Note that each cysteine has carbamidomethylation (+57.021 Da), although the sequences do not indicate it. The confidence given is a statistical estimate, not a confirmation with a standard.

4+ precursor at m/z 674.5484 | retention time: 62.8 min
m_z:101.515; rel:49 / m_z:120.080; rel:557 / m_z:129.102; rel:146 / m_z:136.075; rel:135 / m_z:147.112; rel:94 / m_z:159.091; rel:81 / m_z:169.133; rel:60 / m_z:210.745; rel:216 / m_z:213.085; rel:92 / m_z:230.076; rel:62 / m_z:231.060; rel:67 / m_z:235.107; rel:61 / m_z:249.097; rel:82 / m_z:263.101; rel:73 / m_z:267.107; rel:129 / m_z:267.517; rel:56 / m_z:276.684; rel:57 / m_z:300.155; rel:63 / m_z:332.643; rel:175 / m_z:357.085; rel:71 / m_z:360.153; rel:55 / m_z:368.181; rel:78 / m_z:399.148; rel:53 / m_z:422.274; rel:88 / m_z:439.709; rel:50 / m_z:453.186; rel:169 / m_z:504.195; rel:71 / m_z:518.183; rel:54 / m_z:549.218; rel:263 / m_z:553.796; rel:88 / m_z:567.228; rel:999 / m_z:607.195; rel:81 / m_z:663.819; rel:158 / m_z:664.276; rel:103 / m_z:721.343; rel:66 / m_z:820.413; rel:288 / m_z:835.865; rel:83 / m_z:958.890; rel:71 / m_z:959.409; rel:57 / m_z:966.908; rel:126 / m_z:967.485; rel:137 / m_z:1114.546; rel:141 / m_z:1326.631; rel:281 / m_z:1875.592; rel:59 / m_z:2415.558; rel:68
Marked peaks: 120.080 is immonium F, 129.102 is y1-H2O, 147.112 is y1, 159.091 is immonium W, 213.085 is internal-PD, 230.076 is internal-DN, 231.060 is internal-DD, 235.107 is internal-FD-CO, 249.097 is b2-H2O, 263.101 is internal-FD, 267.107 is b2, 332.643 is b5++, 360.153 is internal-PDF, 399.148 is internal-GPED, 422.274 is y3, 453.186 is b3, 549.218 is b4-H2O, 567.228 is b4, 663.819 is y11++, 664.276 is b5, 820.413 is y7, 835.865 is y14++, 967.485 is y8, 1114.546 is y9, 1326.631 is y11
Best match: EHWNPVFDDDNPDFFGPEDFKK
How sure: 99%
Error: -0.7 ppm | Explained intensity: 74% | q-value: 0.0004 | Source protein: Nucleobindin-2-like (LOC116300255, A0A6P8IEY0) | Observed mass: 2694.164 Da | Residues the ladder does not order: E1-H2, V6-D8, D9-N11, P12-D13, G16-D19, F20-K21

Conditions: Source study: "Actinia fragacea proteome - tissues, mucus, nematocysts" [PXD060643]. This one is from Actinia fragacea. Sample conditions: extract: SDT buffer protein extract, trypsin digest. The peptides result from digestion with trypsin. MS instrument: Q Exactive HF | fragmentation: HCD.